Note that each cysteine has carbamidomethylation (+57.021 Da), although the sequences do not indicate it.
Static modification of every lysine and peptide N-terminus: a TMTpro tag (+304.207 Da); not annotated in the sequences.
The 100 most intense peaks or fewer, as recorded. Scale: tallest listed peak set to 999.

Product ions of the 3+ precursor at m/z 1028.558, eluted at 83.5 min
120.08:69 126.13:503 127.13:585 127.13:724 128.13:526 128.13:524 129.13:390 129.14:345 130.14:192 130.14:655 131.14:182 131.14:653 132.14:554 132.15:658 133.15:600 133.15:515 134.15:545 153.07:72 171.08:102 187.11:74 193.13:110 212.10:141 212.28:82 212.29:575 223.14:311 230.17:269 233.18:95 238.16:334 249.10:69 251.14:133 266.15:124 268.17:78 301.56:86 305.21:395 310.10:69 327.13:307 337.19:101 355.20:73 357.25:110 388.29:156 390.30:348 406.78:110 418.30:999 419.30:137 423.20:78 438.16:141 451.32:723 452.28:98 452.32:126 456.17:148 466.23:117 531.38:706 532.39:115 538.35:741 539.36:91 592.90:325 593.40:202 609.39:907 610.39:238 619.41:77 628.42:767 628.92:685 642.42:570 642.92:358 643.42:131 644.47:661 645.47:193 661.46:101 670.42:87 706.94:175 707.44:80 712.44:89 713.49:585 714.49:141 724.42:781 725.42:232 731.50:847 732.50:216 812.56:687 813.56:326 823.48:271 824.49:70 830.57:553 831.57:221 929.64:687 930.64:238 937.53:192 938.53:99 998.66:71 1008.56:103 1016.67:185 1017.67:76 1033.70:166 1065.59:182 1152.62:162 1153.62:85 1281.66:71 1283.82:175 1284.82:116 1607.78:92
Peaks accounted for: reporter ion (126.13); reporter ion (127.13); reporter ion (127.13); reporter ion (128.13); reporter ion (128.13); reporter ion (129.13); reporter ion (129.14); reporter ion (130.14); reporter ion (130.14); reporter ion (131.14); reporter ion (131.14); reporter ion (132.14); reporter ion (132.15); reporter ion (133.15); reporter ion (133.15); reporter ion (134.15); internal SV (187.11); internal PN (212.10); intact tag (305.21); internal PND (327.13); a1 (390.30); b1 (418.30); b1 13C (419.30); y1 (451.32); y1 13C (452.32); internal EPND (456.17); b2 (531.38); b2 13C (532.39); y2 (538.35); y2 13C (539.36); y3 (609.39); y3 13C (610.39); b3 (644.47); b3 13C (645.47); b4-H2O (713.49); b4-H2O 13C (714.49); y4 (724.42); y4 13C (725.42); b4 (731.50); b4 13C (732.50); b5-H2O (812.56); b5-H2O 13C (813.56); y5 (823.48); y5 13C (824.49); b5 (830.57); b5 13C (831.57); b6 (929.64); b6 13C (930.64); y6 (937.53); y6 13C (938.53); b7-H2O (998.66); y7 (1008.56); b7 (1016.67); b7 13C (1017.67); y8 (1065.59); y9 (1152.62); y9 13C (1153.62); y10 (1281.66); b10-CH4SO (1283.82); b10-CH4SO 13C (1284.82); y13 (1607.78)
Best candidate: ILLSVVSM(ox)LAEPNDESGANVDASK
Estimated probability: 99%
Chemical formula: C120[13C]14H225N29[15N]4O46S
Theoretical neutral mass: 3082.6353 Da
Bond coverage: 18 of 23
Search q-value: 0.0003
Source protein: Ubiquitin-conjugating enzyme E2G 2 (Ube2g2, B2RYD0)
Species: Rattus norvegicus

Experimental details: The analysed material came from Rattus norvegicus. enzyme=trypsin. Spectra from Orbitrap Fusion, fragmentation method HCD.